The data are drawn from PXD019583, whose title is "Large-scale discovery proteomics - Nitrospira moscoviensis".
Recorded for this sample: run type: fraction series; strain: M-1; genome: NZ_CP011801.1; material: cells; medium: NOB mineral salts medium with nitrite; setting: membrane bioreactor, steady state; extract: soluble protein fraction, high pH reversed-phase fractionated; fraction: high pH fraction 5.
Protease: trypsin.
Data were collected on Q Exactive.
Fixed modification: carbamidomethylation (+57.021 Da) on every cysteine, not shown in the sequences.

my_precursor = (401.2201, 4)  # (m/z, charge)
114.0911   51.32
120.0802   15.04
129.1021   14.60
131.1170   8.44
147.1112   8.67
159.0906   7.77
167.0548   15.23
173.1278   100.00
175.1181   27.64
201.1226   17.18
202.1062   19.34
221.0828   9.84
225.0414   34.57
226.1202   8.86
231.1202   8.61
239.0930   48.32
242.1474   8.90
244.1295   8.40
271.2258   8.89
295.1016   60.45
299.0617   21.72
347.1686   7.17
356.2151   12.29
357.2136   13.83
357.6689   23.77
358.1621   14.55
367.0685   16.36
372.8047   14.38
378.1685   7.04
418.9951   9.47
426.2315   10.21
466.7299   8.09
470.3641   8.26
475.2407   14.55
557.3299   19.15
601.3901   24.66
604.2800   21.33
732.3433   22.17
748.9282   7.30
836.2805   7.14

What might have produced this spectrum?
KDLSILSLQEYHR (99%)

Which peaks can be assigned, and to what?
y1 at 175.1181 | y3 at 475.2407 | y4 at 604.2800 | y5 at 732.3433 | y7^2+ at 466.7299 | b2 at 244.1295 | b3 at 357.2136 | b5 at 557.3299 | y5-H2O^2+ at 357.6689 | y5-NH3^2+ at 358.1621 | b2-H2O at 226.1202 | b4-H2O at 426.2315